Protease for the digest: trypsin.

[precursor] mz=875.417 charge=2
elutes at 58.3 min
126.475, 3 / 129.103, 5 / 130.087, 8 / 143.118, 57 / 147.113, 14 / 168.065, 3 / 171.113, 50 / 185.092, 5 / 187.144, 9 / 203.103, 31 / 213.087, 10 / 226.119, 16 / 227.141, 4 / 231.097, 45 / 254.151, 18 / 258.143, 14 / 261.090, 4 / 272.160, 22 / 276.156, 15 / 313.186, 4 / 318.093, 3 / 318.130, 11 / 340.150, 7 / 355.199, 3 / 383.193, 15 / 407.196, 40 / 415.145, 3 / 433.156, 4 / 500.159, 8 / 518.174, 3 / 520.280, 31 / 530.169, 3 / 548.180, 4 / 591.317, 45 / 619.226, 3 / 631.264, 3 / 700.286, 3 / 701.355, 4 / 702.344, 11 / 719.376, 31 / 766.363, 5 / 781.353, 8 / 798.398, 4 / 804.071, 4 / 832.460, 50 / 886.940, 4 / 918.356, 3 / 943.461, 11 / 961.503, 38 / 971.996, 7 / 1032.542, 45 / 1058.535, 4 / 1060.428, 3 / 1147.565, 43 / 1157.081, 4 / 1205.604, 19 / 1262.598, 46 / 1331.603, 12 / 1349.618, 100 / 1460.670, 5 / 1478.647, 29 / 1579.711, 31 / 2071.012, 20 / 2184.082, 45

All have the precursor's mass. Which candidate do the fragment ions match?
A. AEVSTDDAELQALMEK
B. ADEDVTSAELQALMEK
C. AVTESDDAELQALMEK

Choice C (AVTESDDAELQALMEK). Compare the matched b and y ions: 12 for A, 11 for B and 15 for C.

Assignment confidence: very high
Peak annotations: y12 1349.618 | a2 143.118 | y7 832.460 | b2 171.113 | y11 1262.598 | y9 1032.542 | y5 591.317 | internal TE 231.097 | y10 1147.565 | y3 407.196 | y8 961.503 | y6 719.376 | y14 1579.711 | internal TE-CO 203.103 | y4 520.280 | b3 272.160 | b3-H2O 254.151 | y2 276.156 | b4-H2O 383.193 | y2-H2O 258.143 | y1 147.113 | y12-H2O 1331.603 | y6-NH3 702.344 | internal TES 318.130 | internal TE-H2O 213.087 | y14-H2O++ 781.353 | y1-NH3 130.087 | y13-H2O 1460.670 | y1-H2O 129.103 | internal TESD 433.156 | internal ME 261.090 | internal LQA 313.186 | internal SDD 318.093